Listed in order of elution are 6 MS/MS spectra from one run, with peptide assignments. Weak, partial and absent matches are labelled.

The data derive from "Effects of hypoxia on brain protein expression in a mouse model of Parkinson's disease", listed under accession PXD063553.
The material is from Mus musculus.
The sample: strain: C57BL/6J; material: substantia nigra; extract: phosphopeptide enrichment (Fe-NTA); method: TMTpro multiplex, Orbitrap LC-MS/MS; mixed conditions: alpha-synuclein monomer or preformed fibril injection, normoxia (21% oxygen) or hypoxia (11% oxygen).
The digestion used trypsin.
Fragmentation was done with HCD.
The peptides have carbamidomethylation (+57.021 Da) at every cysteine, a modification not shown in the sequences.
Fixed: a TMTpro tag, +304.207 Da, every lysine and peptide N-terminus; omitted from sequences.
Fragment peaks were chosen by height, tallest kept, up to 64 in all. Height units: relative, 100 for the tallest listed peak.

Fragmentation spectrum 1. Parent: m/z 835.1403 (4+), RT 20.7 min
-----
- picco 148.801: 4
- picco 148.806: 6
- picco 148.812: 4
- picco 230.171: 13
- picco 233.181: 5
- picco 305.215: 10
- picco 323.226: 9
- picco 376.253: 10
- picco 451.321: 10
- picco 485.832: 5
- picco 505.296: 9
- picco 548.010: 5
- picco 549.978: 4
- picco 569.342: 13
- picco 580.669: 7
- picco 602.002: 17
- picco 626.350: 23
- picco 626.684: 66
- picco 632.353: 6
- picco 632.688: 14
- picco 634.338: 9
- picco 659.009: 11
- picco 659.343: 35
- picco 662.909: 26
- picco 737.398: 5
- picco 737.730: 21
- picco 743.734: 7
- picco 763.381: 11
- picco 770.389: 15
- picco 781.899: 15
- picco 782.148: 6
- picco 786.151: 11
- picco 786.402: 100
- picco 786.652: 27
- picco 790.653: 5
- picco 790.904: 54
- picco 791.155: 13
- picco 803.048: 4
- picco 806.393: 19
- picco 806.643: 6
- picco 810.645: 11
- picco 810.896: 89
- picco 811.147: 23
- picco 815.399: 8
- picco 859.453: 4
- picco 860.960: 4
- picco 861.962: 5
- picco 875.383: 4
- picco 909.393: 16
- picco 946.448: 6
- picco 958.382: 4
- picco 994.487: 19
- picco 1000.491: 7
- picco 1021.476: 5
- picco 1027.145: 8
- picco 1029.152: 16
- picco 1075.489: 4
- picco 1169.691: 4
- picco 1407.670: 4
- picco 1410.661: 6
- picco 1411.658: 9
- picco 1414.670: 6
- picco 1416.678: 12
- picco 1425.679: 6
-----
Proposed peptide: AEEEGGS(+79.97)EEEGSDRS(+79.97)PQESKK
Assignment confidence: 65%
Other possibilities: AEEEGGSEEEGS(+79.97)DRS(+79.97)PQESKK (prob. 20%); AEEEGGS(+79.97)EEEGS(+79.97)DRSPQESKK (prob. 10%)
These differ only in where the modification sits.
Interpreted peaks for the leading candidate: 305.215 (tag ion), 376.253 (b(1)), 451.321 (y(1)), 485.832 (y(3)++), 505.296 (b(2)), 549.978 (y(8)+++), 634.338 (b(3)), 662.909 (y(6)++), 737.398 (y(7)-H2O++), 763.381 (b(4)), 810.645 (parent-H3PO4++++), 946.448 (b(7)-H3PO4), 958.382 (b(15)-H3PO4++), 1075.489 (b(8)-H3PO4)

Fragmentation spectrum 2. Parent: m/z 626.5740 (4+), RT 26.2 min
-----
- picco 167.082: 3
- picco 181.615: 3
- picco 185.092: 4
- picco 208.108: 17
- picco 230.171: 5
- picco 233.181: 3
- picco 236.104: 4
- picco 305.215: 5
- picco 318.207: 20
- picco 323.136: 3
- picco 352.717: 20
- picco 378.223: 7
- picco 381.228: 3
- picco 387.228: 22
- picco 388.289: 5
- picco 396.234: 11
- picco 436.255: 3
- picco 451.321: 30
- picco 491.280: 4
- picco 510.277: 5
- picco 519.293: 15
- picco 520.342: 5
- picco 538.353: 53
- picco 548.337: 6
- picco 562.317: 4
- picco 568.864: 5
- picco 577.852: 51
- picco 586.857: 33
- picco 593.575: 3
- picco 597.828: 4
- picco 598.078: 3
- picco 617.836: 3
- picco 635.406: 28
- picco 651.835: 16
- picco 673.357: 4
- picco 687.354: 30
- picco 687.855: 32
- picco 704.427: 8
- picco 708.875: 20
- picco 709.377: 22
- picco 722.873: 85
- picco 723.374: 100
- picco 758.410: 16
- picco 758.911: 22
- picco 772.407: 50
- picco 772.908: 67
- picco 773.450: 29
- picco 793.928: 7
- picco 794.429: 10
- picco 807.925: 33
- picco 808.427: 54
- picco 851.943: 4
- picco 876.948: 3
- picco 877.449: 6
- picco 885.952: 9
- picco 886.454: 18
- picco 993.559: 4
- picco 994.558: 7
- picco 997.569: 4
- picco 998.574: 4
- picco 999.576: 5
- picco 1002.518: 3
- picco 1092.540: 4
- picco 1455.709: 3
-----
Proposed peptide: GEATAERPGEAAVASS(+79.97)PSK
Assignment confidence: 98%
Calculated mass: 2502.2612 Da
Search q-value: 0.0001
Stretches of unproven order: G1-E2, T4-R7, P8-E10, S15-S16
Interpreted peaks: 305.215 (tag ion), 318.207 (y(3)++), 352.717 (y(4)-H3PO4++), 396.234 (y(5)-H3PO4++), 451.321 (y(1)), 491.280 (b(2)), 510.277 (b(7)++), 520.342 (y(2)-H2O), 538.353 (y(2)), 562.317 (b(3)), 635.406 (y(3)), 651.835 (b(10)++), 687.354 (b(11)++), 687.855 (b(11)++ iso1), 704.427 (y(4)-H3PO4), 722.873 (b(12)++), 723.374 (b(12)++ iso1), 772.407 (b(13)++), 772.908 (b(13)++ iso1), 807.925 (b(14)++), 808.427 (b(14)++ iso1), 885.952 (b(16)-H3PO4++), 886.454 (b(16)-H3PO4++ iso1), 1002.518 (b(7)-NH3)

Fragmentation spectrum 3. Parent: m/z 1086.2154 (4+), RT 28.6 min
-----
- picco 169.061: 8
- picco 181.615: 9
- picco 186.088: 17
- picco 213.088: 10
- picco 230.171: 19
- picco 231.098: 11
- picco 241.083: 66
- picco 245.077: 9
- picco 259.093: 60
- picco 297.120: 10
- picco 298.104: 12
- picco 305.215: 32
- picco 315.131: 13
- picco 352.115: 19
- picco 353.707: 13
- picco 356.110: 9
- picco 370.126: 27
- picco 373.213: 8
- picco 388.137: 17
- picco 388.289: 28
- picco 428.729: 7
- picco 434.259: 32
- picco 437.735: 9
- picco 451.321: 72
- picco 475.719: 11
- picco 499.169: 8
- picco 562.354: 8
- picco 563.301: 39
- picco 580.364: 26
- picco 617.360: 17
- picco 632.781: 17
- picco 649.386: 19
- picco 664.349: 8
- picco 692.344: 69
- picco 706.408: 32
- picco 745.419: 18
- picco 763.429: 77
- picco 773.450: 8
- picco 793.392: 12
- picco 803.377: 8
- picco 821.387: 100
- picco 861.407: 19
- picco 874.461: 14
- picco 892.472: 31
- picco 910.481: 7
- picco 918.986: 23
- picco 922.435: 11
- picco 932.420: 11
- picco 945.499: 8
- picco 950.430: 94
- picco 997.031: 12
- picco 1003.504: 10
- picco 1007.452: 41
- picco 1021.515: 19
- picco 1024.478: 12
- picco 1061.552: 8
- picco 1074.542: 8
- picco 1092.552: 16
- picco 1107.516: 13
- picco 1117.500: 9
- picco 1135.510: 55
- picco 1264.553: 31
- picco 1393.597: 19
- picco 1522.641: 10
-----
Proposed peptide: EEEEEGQEEEEEEDEGVKS(+79.97)DQAEEGGS(+79.97)EK
Assignment confidence: 99%
Calculated mass: 4340.8200 Da
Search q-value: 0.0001
Stretches of unproven order: E11-E24, G25-S27
Interpreted peaks: 186.088 (internal-GQ), 231.098 (internal-EE-CO), 241.083 (internal-EE-H2O), 245.077 (internal-ED), 259.093 (internal-EE), 297.120 (internal-EGQ-H2O), 305.215 (tag ion), 315.131 (internal-EGQ), 353.707 (y(4)-H3PO4++), 370.126 (internal-EEE-H2O), 388.137 (internal-EEE), 434.259 (b(1)), 451.321 (y(1)), 562.354 (y(2)-H2O), 563.301 (b(2)), 580.364 (y(2)), 649.386 (y(3)-H3PO4), 664.349 (a(3)), 692.344 (b(3)), 706.408 (y(4)-H3PO4), 763.429 (y(5)-H3PO4), 793.392 (a(4)), 803.377 (b(4)-H2O), 821.387 (b(4)), 861.407 (y(5)), 892.472 (y(6)-H3PO4), 922.435 (a(5)), 932.420 (b(5)-H2O), 950.430 (b(5)), 1007.452 (b(6)), 1021.515 (y(7)-H3PO4), 1092.552 (y(8)-H3PO4), 1107.516 (a(7)), 1117.500 (b(7)-H2O), 1135.510 (b(7)), 1264.553 (b(8)), 1393.597 (b(9)), 1522.641 (b(10))

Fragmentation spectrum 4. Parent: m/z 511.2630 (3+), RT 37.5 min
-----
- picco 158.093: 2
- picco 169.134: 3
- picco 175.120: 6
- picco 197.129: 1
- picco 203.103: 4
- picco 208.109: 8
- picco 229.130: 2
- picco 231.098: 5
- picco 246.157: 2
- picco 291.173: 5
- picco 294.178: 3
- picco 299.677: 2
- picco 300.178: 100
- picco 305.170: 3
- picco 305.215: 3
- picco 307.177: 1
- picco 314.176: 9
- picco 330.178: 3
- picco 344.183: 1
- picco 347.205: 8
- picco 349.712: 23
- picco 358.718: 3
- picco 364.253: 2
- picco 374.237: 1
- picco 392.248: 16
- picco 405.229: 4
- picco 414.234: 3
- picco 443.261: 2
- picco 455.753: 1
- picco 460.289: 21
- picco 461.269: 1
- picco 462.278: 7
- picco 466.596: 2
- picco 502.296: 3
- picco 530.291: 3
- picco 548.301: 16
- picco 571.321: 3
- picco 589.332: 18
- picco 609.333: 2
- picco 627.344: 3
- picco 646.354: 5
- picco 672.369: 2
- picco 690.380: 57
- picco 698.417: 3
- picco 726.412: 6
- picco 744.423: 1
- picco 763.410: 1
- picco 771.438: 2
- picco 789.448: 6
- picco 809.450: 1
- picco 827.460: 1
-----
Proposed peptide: SSS(+79.97)PVTELTAR
Assignment confidence: 80%
Other possibilities: SS(+79.97)SPVTELTAR (prob. 20%)
These differ only in where the modification sits.
Interpreted peaks for the leading candidate: 158.093 (y(1)-NH3), 169.134 (internal-PV-CO), 175.120 (y(1)), 197.129 (internal-PV), 203.103 (internal-TE-CO), 229.130 (y(2)-NH3), 231.098 (internal-TE), 246.157 (y(2)), 305.215 (tag ion), 330.178 (y(3)-NH3), 344.183 (internal-TEL), 347.205 (y(3)), 364.253 (a(1)), 392.248 (b(1)), 443.261 (y(4)-NH3), 460.289 (y(4)), 461.269 (b(2)-H2O), 548.301 (b(3)-H3PO4), 571.321 (y(5)-H2O), 589.332 (y(5)), 672.369 (y(6)-H2O), 690.380 (y(6)), 744.423 (b(5)-H3PO4), 771.438 (y(7)-H2O), 789.448 (y(7))

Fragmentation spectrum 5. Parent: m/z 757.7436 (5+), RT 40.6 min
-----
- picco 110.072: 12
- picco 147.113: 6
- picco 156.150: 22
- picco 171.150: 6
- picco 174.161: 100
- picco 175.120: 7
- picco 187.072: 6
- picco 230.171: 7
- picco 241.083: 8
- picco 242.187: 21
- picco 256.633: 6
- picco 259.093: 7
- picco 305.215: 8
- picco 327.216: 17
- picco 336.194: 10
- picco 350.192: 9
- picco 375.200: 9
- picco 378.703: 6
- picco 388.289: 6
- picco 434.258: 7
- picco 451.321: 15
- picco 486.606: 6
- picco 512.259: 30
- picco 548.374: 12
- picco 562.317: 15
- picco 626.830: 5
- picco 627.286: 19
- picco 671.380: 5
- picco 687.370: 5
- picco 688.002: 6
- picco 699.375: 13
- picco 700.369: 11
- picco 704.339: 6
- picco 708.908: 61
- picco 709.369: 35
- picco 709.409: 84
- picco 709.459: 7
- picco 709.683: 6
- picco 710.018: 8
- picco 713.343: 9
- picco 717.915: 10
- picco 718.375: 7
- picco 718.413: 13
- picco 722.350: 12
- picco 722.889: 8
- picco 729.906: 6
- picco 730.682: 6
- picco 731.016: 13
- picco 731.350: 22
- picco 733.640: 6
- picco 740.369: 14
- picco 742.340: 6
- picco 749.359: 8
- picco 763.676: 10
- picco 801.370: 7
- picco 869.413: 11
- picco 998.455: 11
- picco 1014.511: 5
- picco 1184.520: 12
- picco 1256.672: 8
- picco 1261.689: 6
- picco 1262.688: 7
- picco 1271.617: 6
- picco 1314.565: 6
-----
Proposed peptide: EAGHGPGKDEM(+15.99)T(+79.97)DEELAEGEEEIDHAER
Assignment confidence: 98%
Calculated mass: 3783.6704 Da
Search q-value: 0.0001
Stretches of unproven order: A2-G3, P6-D9, E10-E18, G19-E20, A26-E27
Interpreted peaks: 110.072 (immonium H), 175.120 (y(1)), 256.633 (y(4)++), 305.215 (tag ion), 350.192 (b(4)++), 375.200 (y(3)), 378.703 (b(5)++), 434.258 (b(1)), 486.606 (b(9)+++), 512.259 (y(4)), 562.317 (b(3)), 627.286 (y(5)), 671.380 (a(4)), 699.375 (b(4)), 740.369 (y(6)), 869.413 (y(7)), 998.455 (y(8)), 1184.520 (y(10))

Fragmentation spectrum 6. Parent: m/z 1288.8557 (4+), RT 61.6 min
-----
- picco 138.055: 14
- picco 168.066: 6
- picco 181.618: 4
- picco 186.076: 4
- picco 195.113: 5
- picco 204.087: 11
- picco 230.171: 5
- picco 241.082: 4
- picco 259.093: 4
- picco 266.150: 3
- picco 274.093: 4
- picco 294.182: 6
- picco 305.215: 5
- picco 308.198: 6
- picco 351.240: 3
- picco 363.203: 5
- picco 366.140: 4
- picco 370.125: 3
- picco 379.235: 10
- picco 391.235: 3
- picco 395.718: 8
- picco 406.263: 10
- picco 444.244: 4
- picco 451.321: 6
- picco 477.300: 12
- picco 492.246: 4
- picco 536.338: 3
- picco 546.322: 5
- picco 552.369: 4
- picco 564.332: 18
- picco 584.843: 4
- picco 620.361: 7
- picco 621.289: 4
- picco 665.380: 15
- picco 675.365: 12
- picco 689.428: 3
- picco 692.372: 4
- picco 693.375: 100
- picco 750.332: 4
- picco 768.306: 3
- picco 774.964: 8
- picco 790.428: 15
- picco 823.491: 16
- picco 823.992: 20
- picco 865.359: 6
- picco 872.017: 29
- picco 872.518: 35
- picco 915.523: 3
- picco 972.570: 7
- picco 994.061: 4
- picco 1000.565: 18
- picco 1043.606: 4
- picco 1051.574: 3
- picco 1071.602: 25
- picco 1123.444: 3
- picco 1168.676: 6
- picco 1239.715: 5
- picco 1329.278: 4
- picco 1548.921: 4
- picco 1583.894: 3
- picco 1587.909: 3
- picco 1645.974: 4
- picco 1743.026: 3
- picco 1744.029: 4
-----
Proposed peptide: TASEPPLAPPVS(+79.97)EEEDEEEEEEEDDNEPPPVIAPRPEHTK
Assignment confidence: 90%
Calculated mass: 5151.3742 Da
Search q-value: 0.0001
Stretches of unproven order: P6-L7, P9-E27, P30-I32, P34-R35, P36-E37
Interpreted peaks: 195.113 (internal-PP), 241.082 (internal-EE-H2O), 259.093 (internal-EE), 266.150 (internal-APP), 294.182 (internal-PPV), 305.215 (tag ion), 308.198 (internal-PPL), 379.235 (internal-PPLA), 391.235 (internal-PPPV), 406.263 (b(1)), 451.321 (y(1)), 477.300 (b(2)), 536.338 (a(3)), 546.322 (b(3)-H2O), 552.369 (y(2)), 564.332 (b(3)), 584.843 (y(7)++), 620.361 (y(8)++), 665.380 (a(4)), 675.365 (b(4)-H2O), 689.428 (y(3)), 693.375 (b(4)), 774.964 (y(11)++), 790.428 (b(5)), 823.491 (y(12)++), 823.992 (y(12)++ iso1), 872.017 (y(13)++), 872.518 (y(13)++ iso1), 915.523 (y(5)), 972.570 (a(7)), 1000.565 (b(7)), 1043.606 (a(8)), 1071.602 (b(8)), 1239.715 (y(8)), 1548.921 (y(11)), 1645.974 (y(12)), 1743.026 (y(13)), 1744.029 (y(13) iso1)